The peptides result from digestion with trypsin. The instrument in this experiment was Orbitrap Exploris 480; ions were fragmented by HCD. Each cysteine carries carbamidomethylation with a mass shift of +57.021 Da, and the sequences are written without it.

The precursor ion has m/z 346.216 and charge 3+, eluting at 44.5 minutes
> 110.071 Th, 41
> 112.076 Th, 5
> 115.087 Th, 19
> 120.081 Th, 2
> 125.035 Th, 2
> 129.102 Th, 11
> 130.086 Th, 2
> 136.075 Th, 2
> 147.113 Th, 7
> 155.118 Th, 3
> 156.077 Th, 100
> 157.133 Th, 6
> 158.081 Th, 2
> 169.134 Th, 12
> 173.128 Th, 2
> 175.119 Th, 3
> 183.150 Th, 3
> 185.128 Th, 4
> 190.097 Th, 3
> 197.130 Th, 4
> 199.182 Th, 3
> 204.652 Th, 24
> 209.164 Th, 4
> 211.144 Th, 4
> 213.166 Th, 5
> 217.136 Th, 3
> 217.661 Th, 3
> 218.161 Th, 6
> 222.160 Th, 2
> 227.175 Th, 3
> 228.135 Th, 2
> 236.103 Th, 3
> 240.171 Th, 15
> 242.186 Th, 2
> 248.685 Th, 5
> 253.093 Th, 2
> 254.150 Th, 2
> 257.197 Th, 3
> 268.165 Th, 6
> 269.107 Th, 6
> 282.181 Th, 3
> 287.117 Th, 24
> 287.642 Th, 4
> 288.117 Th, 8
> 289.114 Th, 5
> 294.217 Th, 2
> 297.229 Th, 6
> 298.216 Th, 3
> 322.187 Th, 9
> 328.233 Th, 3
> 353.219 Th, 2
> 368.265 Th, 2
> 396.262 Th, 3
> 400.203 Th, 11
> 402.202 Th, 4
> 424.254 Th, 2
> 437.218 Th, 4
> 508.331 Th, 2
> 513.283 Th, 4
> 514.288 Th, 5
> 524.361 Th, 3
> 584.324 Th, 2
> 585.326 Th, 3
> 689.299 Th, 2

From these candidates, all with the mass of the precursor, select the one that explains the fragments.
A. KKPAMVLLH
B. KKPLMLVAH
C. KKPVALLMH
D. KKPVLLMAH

C
Matching b and y ions: 3 for A, 3 for B, 8 for C and 4 for D.

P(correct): 99%
Identified fragments: y1 (156.077) | y2 (287.117) | y3 (400.203) | y4 (513.283) | y5 (584.324) | b2 (257.197) | b2(2+) (129.102) | b5 (524.361) | y2-18 (269.107) | b2-17 (240.171) | b4-18(2+) (218.161) | int AL-28 (157.133) | int PV-28 (169.134) | int AL (185.128) | int PV (197.130) | int LL-28 (199.182) | int LL (227.175) | int PVA (268.165) | int ALL (298.216) | int KPVA (396.262) | imm H (110.071)